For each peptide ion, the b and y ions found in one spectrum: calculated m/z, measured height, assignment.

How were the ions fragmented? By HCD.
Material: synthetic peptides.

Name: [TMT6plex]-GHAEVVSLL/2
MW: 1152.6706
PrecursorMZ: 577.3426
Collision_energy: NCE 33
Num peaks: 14
132.102 1 y1+
245.186 10 y2+
312.669 65 b4++
332.218 2 y3+
362.203 100 b5++
411.737 25 b6++
424.251 5 b2+
455.253 32 b7++
495.288 5 b3+
511.795 2 b8++
624.330 22 b4+
723.399 21 b5+
822.467 14 b6+
909.499 7 b7+

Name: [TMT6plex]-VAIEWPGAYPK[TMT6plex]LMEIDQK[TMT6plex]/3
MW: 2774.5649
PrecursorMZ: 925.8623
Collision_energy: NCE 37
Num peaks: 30
329.239 46 b1+
376.276 21 y1+
400.276 53 b2+
504.334 68 y2+
513.360 39 b3+
619.361 15 y3+
642.402 100 b4+
732.445 12 y4+
780.465 51 y9++
828.482 48 b5+
835.987 10 b11++
861.488 11 y5+
861.997 15 y10++
892.529 6 b12++
897.515 4 y11++
925.534 32 b6+
958.049 4 b13++
974.553 41 y13++
982.556 6 b7+
992.528 13 y6+
1022.571 3 b14++
1053.593 10 b8+
1067.592 10 y14++
1105.612 8 y7+
1132.114 5 y15++
1136.626 9 b16++
1188.656 5 y16++
1216.656 10 b9+
1224.174 4 y17++
1559.923 6 y9+

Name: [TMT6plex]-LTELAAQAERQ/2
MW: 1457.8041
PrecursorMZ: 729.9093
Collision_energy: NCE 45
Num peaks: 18
147.076 30 y1+
303.178 36 y2+
343.254 61 b1+
432.220 5 y3+
444.302 29 b2+
503.257 11 y4+
573.345 100 b3+
631.316 4 y5+
686.429 62 b4+
702.353 7 y6+
757.466 62 b5+
773.390 8 y7+
828.503 26 b6+
886.474 11 y8+
956.561 6 b7+
1015.517 3 y9+
1116.564 6 y10+
1156.641 5 b9+

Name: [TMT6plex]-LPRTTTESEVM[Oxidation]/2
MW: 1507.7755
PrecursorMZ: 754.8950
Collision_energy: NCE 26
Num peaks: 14
166.053 22 y1+
265.122 13 y2+
343.254 19 b1+
450.279 1 b6++
481.196 2 y4+
514.801 13 b7++
558.317 3 b8++
622.838 71 b9++
672.372 100 b10++
1028.594 6 b7+
1115.626 4 b8+
1166.536 24 y10+
1244.668 24 b9+
1343.737 19 b10+

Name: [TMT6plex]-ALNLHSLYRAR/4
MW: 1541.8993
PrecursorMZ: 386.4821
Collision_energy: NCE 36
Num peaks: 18
175.119 36 y1+
246.156 13 y2+
283.164 7 y4++
301.207 100 b1+
301.503 18 y7+++
339.706 12 y5++
383.222 91 y6++
389.742 2 b5++
414.291 74 b2+
433.258 6 b6++
451.751 38 y7++
508.293 9 y8++
528.334 92 b3+
565.320 12 y4+
621.857 3 y10++
641.418 12 b4+
678.405 6 y5+
765.437 9 y6+

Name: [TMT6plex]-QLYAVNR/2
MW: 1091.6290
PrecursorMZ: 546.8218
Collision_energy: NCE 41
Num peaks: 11
175.119 100 y1+
289.162 11 y2+
358.229 68 b1+
388.230 7 y3+
459.267 13 y4+
471.313 69 b2+
622.331 21 y5+
634.376 74 b3+
705.413 74 b4+
735.415 24 y6+
804.482 13 b5+

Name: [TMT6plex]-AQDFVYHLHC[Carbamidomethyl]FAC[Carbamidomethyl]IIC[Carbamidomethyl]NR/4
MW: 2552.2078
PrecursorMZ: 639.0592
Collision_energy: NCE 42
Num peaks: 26
175.119 21 y1+
281.642 3 y4++
289.162 11 y2+
301.207 10 b1+
429.266 14 b2+
449.193 47 y3+
500.913 5 b10+++
544.293 100 b3+
545.780 53 b7++
562.277 70 y4+
602.322 23 b8++
670.851 28 b9++
675.361 31 y5+
675.797 3 y10++
691.361 51 b4+
750.866 18 b10++
790.430 38 b5+
824.401 6 b11++
835.391 31 y6+
859.919 4 b12++
906.428 18 y7+
953.493 44 b6+
1053.497 5 y8+
1090.552 15 b7+
1203.636 9 b8+
1213.527 6 y9+

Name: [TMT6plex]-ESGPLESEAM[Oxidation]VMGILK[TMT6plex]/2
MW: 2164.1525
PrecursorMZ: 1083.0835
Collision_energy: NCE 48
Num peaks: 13
359.213 100 b1+
376.276 85 y1+
446.245 63 b2+
489.360 39 y2+
503.266 83 b3+
600.319 27 b4+
602.444 6 y3+
659.465 13 y4+
713.403 39 b5+
842.446 35 b6+
929.478 16 b7+
1058.520 26 b8+
1129.557 18 b9+

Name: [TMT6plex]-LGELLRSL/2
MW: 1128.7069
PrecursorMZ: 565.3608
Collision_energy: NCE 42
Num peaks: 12
132.102 10 y1+
219.134 12 y2+
375.235 10 y3+
400.276 17 b2+
456.297 27 b6++
488.319 11 y4+
499.813 9 b7++
529.318 100 b3+
642.402 83 b4+
730.446 9 y6+
755.486 24 b5+
787.467 4 y7+

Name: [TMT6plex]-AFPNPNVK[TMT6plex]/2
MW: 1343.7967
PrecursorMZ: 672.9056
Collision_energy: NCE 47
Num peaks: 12
301.207 100 b1+
343.724 1 y4++
376.276 31 y1+
448.276 32 b2+
449.271 7 y6++
475.344 11 y2+
545.328 2 b3+
589.387 6 y3+
659.371 7 b4+
686.440 18 y4+
800.483 2 y5+
897.536 2 y6+

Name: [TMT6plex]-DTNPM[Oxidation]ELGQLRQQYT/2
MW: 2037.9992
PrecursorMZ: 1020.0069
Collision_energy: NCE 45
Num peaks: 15
120.066 2 y1+
283.129 4 y2+
345.197 100 b1+
411.187 1 y3+
446.245 44 b2+
560.288 86 b3+
657.341 16 b4+
695.347 8 y5+
740.367 18 y12++
808.431 6 y6+
933.419 4 b6+
936.490 4 y7+
993.511 12 y8+
1106.595 16 y9+
1235.638 8 y10+

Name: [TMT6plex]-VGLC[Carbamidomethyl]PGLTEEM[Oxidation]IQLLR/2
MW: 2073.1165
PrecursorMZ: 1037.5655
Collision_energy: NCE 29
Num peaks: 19
175.119 25 y1+
329.239 38 b1+
386.260 11 b2+
401.287 4 y3+
499.344 46 b3+
529.346 3 y4+
659.375 100 b4+
708.382 5 y12++
813.449 4 b6+
918.508 10 y7+
926.533 19 b7+
1027.581 6 b8+
1148.598 13 y9+
1156.623 11 b9+
1285.666 10 b10+
1415.756 44 y12+
1575.787 17 y13+
1745.892 23 y15+
1900.012 4 b15+

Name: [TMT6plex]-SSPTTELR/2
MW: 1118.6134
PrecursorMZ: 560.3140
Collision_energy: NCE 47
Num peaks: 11
175.119 100 y1+
288.203 85 y2+
317.202 27 b1+
404.234 48 b2+
417.246 4 y3+
518.293 6 y4+
602.335 22 b4+
703.382 14 b5+
716.394 9 y6+
803.426 9 y7+
832.425 16 b6+

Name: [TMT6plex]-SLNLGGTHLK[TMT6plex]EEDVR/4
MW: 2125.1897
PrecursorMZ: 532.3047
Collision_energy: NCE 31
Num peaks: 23
175.119 10 y1+
274.187 72 y2+
317.202 3 b1+
418.905 10 y8+++
430.286 7 b2+
471.595 7 y10+++
490.602 7 y11+++
493.973 3 b10+++
502.782 10 y6++
505.285 10 b8++
528.297 28 y12+++
536.987 3 b11+++
544.329 52 b3+
559.324 17 y7++
618.344 100 b13+++
627.854 14 y8++
678.378 3 y9++
706.888 21 y10++
714.435 3 b5+
735.399 28 y11++
771.456 7 b6+
791.941 3 y12++
872.504 7 b7+